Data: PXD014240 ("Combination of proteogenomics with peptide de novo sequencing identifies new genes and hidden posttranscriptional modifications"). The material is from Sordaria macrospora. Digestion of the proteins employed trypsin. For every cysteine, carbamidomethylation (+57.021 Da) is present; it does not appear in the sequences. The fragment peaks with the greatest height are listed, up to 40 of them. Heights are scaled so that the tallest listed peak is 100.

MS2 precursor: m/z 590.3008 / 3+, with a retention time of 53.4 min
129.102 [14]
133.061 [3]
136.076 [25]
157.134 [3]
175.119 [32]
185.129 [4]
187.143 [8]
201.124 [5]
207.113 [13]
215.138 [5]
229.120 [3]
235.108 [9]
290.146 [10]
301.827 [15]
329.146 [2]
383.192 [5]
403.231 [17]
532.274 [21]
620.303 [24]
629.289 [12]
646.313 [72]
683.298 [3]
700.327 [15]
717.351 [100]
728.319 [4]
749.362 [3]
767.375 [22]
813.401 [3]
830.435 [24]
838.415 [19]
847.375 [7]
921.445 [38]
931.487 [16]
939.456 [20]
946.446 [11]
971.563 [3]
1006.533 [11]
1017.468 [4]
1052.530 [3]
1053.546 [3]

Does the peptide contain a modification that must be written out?
No.

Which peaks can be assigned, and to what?
Y immonium	136.076
LA-CO internal	157.134
y1	175.119
LA internal	185.129
TL-CO internal	187.143
LD-CO internal	201.124
TL internal	215.138
LD internal	229.120
y2	290.146
QAE internal	329.146
y3	403.231
y4	532.274
b5	620.303
y5-NH3	629.289
y5	646.313
y6-NH3	700.327
y6	717.351
b6-H2O	749.362
b6	767.375
y7-NH3	813.401
y7	830.435
b7	838.415
b8-H2O	921.445
y8	931.487
b8	939.456
b9	1052.530

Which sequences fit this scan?
KYQAEFATLANELDR (confidence 99%)

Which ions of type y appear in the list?
y1, y2, y3, y4, y5, y6, y7 and y8.

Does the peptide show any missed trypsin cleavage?
The count is 1, after K1.

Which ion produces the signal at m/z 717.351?
m/z 717.351, ion y6, the last 6 residues (ANELDR), charge 1+.

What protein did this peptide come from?
Myosin type II heavy chain (SMACR_01243, A0A8S8ZIF4), residues 1990 to 2004.